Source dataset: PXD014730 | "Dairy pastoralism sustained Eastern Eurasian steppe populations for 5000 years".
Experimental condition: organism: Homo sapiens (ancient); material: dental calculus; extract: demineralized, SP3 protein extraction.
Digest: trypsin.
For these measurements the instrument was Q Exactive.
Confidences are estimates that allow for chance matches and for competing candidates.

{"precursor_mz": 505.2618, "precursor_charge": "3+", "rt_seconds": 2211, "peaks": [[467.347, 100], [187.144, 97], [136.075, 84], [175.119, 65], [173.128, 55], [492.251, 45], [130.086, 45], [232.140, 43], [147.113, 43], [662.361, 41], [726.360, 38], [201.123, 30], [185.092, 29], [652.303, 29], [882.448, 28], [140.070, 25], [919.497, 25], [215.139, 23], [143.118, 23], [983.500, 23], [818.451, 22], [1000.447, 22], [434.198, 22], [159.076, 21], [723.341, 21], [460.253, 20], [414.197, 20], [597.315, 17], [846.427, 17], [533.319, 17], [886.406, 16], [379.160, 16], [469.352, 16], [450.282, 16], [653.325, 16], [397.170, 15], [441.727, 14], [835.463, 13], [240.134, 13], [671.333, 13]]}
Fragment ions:
  130.09 y1-NH3
  147.11 y1
  414.20 b4-H2O
  441.73 y7^2
  450.28 y3
  460.25 y8-CH4SO^2
  492.25 y8^2
  533.32 y4-CH4SO
  597.32 y4
  662.36 y5-CH4SO
  671.33 b7-H2O
  726.36 y5
  818.45 y7-CH4SO
  882.45 y7
  919.50 y8-CH4SO
  983.50 y8
What it could be:
- QTTTVTGVEM[Oxidation]FRK | almost certain
Modified residues: oxidation on M10
Error: +1.9 ppm
Cleavages seen: 6 of 12